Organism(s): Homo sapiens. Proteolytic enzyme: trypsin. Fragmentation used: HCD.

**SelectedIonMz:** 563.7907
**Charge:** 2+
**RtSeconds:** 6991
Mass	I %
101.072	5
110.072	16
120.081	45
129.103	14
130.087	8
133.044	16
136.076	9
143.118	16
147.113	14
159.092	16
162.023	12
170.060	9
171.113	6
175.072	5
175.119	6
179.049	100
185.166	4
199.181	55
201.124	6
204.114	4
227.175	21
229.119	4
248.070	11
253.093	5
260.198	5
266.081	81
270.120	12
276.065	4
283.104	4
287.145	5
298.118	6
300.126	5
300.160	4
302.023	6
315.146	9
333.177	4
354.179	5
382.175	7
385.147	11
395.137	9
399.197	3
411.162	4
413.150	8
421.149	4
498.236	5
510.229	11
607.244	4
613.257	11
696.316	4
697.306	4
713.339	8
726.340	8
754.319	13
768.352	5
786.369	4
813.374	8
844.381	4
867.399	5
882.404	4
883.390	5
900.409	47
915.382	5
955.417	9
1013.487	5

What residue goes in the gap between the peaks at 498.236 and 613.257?
A difference of 115.021 is observed; it matches aspartate (D), residue mass 115.027.

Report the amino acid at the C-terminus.
N, asparagine.

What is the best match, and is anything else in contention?
LLSSLDIDHN, probability 0.99

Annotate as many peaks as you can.
270.120 -> y(2); 385.147 -> y(3); 498.236 -> y(4); 613.257 -> y(5); 726.340 -> y(6); 813.374 -> y(7); 900.409 -> y(8); 1013.487 -> y(9); 227.175 -> b(2); 253.093 -> y(2)-NH3; 199.181 -> a(2); 110.072 -> immonium H

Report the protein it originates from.
Myosin-6 (MYH6, P13533), residues 747 to 756; it is shared, with other genes numbering 1.

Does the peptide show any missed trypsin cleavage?
None were missed.